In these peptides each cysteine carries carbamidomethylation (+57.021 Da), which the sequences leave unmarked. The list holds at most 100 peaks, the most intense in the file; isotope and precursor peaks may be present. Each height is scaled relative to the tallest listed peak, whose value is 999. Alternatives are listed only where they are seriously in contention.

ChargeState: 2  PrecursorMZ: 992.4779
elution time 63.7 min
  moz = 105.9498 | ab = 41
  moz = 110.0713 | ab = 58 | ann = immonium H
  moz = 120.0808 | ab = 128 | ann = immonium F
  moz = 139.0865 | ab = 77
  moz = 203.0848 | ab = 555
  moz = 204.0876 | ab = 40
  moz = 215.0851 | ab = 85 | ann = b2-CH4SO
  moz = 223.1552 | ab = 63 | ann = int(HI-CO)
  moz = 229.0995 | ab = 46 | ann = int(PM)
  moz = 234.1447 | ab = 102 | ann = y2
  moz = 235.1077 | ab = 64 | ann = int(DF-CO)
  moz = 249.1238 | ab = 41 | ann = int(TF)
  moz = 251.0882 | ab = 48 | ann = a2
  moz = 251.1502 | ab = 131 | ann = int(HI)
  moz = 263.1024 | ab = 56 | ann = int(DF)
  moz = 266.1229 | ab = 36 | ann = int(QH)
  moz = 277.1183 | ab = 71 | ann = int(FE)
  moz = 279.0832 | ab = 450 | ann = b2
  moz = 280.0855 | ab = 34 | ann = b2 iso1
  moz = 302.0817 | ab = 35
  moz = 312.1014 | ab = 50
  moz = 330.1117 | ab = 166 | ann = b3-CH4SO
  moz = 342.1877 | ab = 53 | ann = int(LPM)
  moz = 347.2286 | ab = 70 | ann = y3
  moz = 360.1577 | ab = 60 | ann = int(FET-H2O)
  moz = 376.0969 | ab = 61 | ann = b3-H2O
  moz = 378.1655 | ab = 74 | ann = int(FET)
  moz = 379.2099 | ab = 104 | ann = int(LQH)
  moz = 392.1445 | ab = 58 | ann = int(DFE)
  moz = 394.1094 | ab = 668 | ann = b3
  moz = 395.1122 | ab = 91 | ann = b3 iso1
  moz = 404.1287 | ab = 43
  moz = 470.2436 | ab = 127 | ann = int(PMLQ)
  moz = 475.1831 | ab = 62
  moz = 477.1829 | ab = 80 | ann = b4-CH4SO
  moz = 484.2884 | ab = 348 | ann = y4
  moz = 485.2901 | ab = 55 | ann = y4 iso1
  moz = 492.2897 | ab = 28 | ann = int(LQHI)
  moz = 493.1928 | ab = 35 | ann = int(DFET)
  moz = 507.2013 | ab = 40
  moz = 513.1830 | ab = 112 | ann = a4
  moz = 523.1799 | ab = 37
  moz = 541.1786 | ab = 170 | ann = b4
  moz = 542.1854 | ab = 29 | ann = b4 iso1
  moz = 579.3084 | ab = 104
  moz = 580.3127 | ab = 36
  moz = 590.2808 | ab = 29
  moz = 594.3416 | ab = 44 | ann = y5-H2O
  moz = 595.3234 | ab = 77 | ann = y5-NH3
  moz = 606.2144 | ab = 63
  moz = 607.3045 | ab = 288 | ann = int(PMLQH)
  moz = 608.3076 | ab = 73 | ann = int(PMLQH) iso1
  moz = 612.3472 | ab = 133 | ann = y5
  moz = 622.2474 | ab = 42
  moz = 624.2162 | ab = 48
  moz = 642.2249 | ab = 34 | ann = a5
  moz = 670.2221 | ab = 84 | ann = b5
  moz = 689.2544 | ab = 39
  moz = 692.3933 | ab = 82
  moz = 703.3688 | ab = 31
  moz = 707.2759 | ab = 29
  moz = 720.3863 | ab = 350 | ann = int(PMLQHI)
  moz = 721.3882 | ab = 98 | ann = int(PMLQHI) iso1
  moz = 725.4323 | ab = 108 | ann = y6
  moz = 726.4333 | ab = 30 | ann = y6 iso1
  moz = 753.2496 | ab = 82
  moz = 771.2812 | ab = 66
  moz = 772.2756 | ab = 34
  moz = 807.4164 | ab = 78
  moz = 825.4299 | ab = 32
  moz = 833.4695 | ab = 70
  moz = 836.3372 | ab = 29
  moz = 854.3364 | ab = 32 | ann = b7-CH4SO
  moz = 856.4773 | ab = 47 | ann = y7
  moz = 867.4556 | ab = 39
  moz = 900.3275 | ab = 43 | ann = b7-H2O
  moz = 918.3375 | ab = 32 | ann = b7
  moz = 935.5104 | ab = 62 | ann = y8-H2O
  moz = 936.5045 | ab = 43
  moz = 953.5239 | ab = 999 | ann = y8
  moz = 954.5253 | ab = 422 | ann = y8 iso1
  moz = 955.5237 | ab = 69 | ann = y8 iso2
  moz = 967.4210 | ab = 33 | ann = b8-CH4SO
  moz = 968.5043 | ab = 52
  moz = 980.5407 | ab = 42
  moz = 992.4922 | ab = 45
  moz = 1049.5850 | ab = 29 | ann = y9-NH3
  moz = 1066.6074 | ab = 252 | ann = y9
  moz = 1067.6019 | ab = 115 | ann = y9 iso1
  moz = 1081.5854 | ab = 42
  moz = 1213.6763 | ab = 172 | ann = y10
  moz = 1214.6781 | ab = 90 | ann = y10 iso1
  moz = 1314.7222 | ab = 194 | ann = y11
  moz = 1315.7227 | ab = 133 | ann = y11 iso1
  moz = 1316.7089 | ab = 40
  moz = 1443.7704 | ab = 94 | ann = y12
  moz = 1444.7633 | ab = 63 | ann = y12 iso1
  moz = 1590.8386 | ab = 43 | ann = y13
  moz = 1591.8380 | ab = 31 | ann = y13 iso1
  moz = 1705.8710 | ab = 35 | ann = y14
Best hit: M(+15.99)MDFETFLPMLQHISK [0.65]; or MM(+15.99)DFETFLPMLQHISK [0.30]
The peaks do not settle the modification site.
Source protein: Myosin light chain 3 (Myl3, P09542); Species: Mus musculus

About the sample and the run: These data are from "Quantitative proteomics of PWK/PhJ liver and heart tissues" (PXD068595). The sample was sourced from Mus musculus. Experimental condition: strain: PWK/PhJ; material: heart. The proteins were cleaved with trypsin. The instrument was Orbitrap Exploris 480, and the fragmentation method was HCD.